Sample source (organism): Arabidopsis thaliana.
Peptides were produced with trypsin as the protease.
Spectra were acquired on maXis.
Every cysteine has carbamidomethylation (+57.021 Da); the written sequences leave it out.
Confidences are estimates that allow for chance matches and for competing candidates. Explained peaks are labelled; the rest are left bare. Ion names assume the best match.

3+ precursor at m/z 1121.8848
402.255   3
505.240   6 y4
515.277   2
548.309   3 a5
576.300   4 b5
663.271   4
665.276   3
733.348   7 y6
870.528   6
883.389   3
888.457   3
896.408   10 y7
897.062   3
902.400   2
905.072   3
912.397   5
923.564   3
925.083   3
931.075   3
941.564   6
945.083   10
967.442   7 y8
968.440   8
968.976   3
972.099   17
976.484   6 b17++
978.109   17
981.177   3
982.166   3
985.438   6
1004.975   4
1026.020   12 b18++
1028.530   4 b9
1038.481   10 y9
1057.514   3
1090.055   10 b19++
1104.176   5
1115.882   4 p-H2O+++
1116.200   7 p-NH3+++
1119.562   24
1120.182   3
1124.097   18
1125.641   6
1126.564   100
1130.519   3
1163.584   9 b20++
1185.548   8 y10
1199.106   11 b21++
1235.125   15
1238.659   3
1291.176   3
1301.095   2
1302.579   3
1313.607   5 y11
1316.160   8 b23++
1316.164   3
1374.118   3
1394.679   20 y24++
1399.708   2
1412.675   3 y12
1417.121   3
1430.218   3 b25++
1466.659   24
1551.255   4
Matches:
#1 LFSEVPQNIQLHSTEEVVQFAAYDIDQSR - 0.90
Elemental formula: C149H227N39O50
Mass error: -2.8 ppm
Observed mass: 3362.633 Da
Order not fixed by the main ion series: L1-V5, P6-I9, Q10-V17, D24-I25, D26-R29